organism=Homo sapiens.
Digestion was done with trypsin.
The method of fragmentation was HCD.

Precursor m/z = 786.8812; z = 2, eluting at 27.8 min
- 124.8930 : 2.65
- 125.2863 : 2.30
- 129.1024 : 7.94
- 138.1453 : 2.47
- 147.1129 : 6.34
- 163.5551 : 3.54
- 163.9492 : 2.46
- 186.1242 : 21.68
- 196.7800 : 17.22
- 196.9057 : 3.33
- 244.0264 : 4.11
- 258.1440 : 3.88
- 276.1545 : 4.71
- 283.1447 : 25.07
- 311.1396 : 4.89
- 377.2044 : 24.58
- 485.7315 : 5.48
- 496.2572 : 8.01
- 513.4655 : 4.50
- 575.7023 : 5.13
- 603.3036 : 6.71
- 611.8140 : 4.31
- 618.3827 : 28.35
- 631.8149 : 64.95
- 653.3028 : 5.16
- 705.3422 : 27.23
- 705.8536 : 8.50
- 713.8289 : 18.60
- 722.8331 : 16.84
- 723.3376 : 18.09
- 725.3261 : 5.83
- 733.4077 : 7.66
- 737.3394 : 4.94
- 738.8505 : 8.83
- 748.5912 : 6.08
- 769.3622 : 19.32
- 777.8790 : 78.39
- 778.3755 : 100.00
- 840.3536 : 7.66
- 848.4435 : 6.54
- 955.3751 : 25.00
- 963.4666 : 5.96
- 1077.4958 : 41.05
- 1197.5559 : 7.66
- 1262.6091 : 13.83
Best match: YFGKNDDDKLTEK, secure, 99%
Calculated mass: 1571.7468 Da | Precursor error: +0.7 ppm | Cleavages seen: 11 of 12 | Protein match: Recoverin (RCVRN, P35243) | Taxon: Homo sapiens | Neutral mass: 1571.748 Da | Order not shown by the fragments: K9-L10
Fragment matches:
y1-H2O	129.10
y1	147.11
int. GK	186.12
y2-H2O	258.14
y2	276.15
a2	283.14
b2	311.14
y3	377.20
b4	496.26
y10^2+	603.30
y5	618.38
y11^2+	631.81
y12^2+	705.34
b12^2+	713.83
b6	725.33
y6	733.41
precursor-H2O^2+	777.88
precursor-NH3^2+	778.38
b7	840.35
y7	848.44
b8	955.38
y8	963.47
y9	1077.50
y11	1262.61